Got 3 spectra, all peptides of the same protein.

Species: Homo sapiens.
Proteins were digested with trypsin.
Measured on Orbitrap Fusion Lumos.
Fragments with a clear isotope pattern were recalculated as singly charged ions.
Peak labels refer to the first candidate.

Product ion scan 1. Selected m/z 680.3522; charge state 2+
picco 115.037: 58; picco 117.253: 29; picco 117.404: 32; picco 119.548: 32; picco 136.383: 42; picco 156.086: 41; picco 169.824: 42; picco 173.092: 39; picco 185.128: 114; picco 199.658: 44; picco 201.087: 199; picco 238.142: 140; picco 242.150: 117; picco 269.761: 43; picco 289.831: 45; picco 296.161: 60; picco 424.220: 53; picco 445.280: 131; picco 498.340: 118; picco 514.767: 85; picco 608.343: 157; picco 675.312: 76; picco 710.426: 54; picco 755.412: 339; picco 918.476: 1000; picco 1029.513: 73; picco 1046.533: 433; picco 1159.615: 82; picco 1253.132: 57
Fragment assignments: 185.128 y1 | 445.280 y3 | 608.343 y4 | 755.412 y5 | 918.476 y6 | 1046.533 y7 | 1159.615 y8 | 201.087 b2 | 1029.513 y7-NH3 | 296.161 b3-H2O | 424.220 b4-H2O | 173.092 a2 | 242.150 int(LQ)
Likeliest peptide: EALQYFYFLR(+10)
ID confidence: secure, 99%

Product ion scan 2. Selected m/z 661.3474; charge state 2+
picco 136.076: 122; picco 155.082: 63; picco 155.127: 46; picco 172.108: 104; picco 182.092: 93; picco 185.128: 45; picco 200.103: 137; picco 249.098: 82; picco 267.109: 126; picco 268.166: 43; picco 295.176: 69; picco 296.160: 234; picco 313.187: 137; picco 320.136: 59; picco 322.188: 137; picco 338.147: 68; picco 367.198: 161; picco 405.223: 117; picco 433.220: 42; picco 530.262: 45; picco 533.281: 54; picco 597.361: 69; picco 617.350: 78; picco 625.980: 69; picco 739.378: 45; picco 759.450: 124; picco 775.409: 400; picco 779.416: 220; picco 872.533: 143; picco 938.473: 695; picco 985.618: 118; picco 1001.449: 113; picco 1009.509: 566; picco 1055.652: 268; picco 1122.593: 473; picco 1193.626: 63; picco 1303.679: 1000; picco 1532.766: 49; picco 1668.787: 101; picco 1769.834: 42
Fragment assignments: 155.127 y1 | 405.223 y3 | 533.281 y4 | 775.409 y6 | 938.473 y7 | 1009.509 y8 | 1122.593 y9 | 1193.626 y10 | 200.103 b2 | 313.187 b3 | 182.092 b2-H2O | 295.176 b3-H2O | 296.160 b3-NH3 | 367.198 b4-NH3 | 530.262 b5-NH3 | 172.108 a2 | 185.128 int(AL) | 136.076 imm. Y
Likeliest peptide: QALAYLEQSYK(+8)
ID confidence: secure, 99%

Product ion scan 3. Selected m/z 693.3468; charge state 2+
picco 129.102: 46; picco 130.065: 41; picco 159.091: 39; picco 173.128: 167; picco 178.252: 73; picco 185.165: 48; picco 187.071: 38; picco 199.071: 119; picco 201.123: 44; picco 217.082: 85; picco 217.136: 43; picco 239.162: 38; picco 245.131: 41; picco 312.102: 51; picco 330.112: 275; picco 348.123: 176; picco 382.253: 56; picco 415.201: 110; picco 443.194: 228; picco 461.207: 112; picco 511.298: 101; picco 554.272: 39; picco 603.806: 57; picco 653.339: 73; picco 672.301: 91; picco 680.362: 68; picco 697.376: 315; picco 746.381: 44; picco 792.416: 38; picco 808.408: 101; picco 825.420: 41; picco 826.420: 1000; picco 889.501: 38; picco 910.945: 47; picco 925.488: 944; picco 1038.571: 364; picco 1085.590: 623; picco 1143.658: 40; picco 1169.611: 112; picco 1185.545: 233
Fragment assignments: 382.253 y3 | 511.298 y4 | 697.376 y5 | 826.420 y6 | 925.488 y7 | 1038.571 y8 | 1169.611 y9 | 217.082 b2 | 348.123 b3 | 461.207 b4 | 808.408 y6-H2O | 199.071 b2-H2O | 330.112 b3-H2O | 443.194 b4-H2O | 217.136 int(ML-CO) | 245.131 int(ML) | 415.201 int(VEW) | 159.091 imm. W
Likeliest peptide: ESMLVEWEQVK(+8)
ID confidence: secure, 99%

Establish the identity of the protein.
Nuclear pore complex protein Nup93 (NUP93, Q8N1F7).

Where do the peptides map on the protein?
ESMLVEWEQVK (131-141), QALAYLEQSYK (257-267), EALQYFYFLR (546-555).

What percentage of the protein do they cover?
4% (32 of 819 residues).